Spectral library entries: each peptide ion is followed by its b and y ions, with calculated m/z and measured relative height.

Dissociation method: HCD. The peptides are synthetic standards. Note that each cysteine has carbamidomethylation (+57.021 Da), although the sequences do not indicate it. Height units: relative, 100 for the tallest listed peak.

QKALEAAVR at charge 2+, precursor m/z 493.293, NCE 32
mz 857.5203, int 2, id y(8)
mz 729.4254, int 100, id y(7)
mz 712.3988, int 2, id b(7)
mz 658.3882, int 41, id y(6)
mz 545.3042, int 52, id y(5)
mz 429.2638, int 11, id y(8)^2
mz 416.2616, int 40, id y(4)
mz 345.2245, int 10, id y(3)
mz 328.1979, int 8, id b(3)
mz 274.1874, int 4, id y(2)
mz 257.1608, int 5, id b(2)
mz 175.1190, int 21, id y(1)

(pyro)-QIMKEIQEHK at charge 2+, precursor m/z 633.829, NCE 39
mz 1120.5455, int 5, id b(9)
mz 1042.5350, int 8, id y(8)
mz 983.4866, int 4, id b(8)
mz 911.4945, int 27, id y(7)
mz 854.4440, int 9, id b(7)
mz 783.3995, int 69, id y(6)
mz 726.3855, int 18, id b(6)
mz 654.3569, int 44, id y(5)
mz 613.3014, int 71, id b(5)
mz 541.2729, int 23, id y(4)
mz 521.7711, int 9, id y(8)^2
mz 492.2469, int 3, id b(8)^2
mz 484.2588, int 6, id b(4)
mz 456.2509, int 11, id y(7)^2
mz 413.2143, int 24, id y(3)
mz 356.1638, int 8, id b(3)
mz 284.1717, int 100, id y(2)
mz 225.1234, int 11, id b(2)
mz 147.1128, int 46, id y(1)

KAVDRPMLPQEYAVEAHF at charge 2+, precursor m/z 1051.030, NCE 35
mz 968.4909, int 2, id b(17)^2
mz 911.5131, int 22, id b(8)
mz 799.9216, int 2, id b(14)^2
mz 798.4291, int 7, id b(7)
mz 750.3874, int 17, id b(13)^2
mz 714.8688, int 12, id b(12)^2
mz 673.3304, int 3, id y(6)
mz 633.3372, int 27, id b(11)^2
mz 602.2933, int 6, id y(5)
mz 570.3358, int 18, id b(5)
mz 568.8159, int 10, id b(10)^2
mz 504.7866, int 3, id b(9)^2
mz 503.2249, int 9, id y(4)
mz 414.2347, int 4, id b(4)
mz 374.1823, int 19, id y(3)
mz 303.1452, int 100, id y(2)
mz 299.2078, int 4, id b(3)
mz 200.1394, int 3, id b(2)

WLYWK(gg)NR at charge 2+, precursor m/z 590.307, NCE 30
mz 993.5265, int 20, id y(6)
mz 880.4424, int 100, id y(5)
mz 717.3791, int 37, id y(4)
mz 531.2997, int 18, id y(3)
mz 497.2669, int 1, id y(6)^2
mz 463.2340, int 5, id b(3)
mz 440.7249, int 6, id y(5)^2
mz 359.1932, int 2, id y(4)^2
mz 300.1707, int 24, id b(2)
mz 289.1619, int 7, id y(2)
mz 175.1190, int 7, id y(1)